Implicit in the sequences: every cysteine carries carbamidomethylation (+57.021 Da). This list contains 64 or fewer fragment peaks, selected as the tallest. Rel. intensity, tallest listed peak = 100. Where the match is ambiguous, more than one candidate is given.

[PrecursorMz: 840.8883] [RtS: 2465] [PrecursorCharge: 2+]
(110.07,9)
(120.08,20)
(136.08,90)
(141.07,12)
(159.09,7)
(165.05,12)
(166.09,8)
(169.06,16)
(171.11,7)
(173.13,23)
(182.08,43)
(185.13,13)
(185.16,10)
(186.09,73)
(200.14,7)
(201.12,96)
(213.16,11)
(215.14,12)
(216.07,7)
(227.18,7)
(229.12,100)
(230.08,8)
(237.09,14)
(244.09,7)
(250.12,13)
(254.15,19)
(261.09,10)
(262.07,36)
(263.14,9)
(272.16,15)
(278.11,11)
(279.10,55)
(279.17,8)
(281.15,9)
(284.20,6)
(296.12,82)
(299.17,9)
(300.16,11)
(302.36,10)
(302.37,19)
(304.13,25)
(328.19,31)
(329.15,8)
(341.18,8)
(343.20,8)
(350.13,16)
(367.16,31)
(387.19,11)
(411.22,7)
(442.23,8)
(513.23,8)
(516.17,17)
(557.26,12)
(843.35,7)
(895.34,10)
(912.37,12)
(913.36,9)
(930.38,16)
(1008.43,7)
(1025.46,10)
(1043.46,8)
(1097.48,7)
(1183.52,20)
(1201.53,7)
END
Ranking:
1. DLVNDNGDSIASIANY | 99%
PTMs: none | Molecular formula: C70H109N19O29 | Error: -1.1 ppm | Cleavages seen: 11 of 15 | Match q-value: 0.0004 | Precursor neutral mass: 1679.762 Da | Peptide ends: one end was not made by the enzyme | Order not fixed by the main ion series: D1-L2, N6-D8, A11-S12
Marked peaks: 182.08 [y1+]; 296.12 [y2+]; 367.16 [y3+]; 229.12 [b2+]; 328.19 [b3+]; 442.23 [b4+]; 557.26 [b5+]; 843.35 [b8+]; 930.38 [b9+]; 1043.46 [b10+]; 1201.53 [b12+]; 278.11 [y2-H2O+]; 279.10 [y2-NH3+]; 350.13 [y3-NH3+]; 912.37 [b9-H2O+]; 913.36 [b9-NH3+]; 1025.46 [b10-H2O+]; 1097.48 [b11-NH3+]; 1183.52 [b12-H2O+]; 201.12 [a2+]; 185.13 [int IA]; 185.16 [int LV-CO]; 186.09 [int AN]; 213.16 [int LV]; 230.08 [int ND]; 254.15 [int SIA-H2O]; 272.16 [int SIA]; 299.17 [int IAN]; 329.15 [int VND]; 343.20 [int ASIA]; 387.19 [int DSIA]; 136.08 [imm Y]

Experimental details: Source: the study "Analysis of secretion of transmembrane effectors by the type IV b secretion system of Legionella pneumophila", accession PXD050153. Organism(s): Legionella pneumophila. The peptides result from digestion with trypsin. Precursors were fragmented using HCD; instrument: Q Exactive.